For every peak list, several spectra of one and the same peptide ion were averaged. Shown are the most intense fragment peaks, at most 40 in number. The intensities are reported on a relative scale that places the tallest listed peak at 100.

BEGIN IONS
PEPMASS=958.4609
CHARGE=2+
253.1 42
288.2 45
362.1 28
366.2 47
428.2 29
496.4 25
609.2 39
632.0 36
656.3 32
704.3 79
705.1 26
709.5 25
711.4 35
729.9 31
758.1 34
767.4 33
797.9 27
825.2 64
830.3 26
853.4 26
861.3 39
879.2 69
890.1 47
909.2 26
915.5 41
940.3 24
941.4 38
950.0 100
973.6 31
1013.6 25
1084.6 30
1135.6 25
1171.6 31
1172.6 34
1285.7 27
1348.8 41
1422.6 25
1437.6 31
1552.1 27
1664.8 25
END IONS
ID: HDIEHIDLNAPEDEIR - 99%
Molecular formula: C81H126N24O30 | Calculated monoisotopic mass: 1914.9072 Da | Backbone bonds with an ion: 7 of 15 | Residues whose order the peaks leave open: H5-I6, D7-L8, N9-E14, I15-R16
Ion assignments:
- 288.2: y2
- 1171.6: y10
- 711.4: y12 2+
- 890.1: y15 2+
- 253.1: b2
- 366.2: b3
- 973.6: b8

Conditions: Sample source (organism): Escherichia coli. Tandem mass spectra were obtained by HCD. Low-resolution MS/MS; allow 0.5 m/z on fragment masses.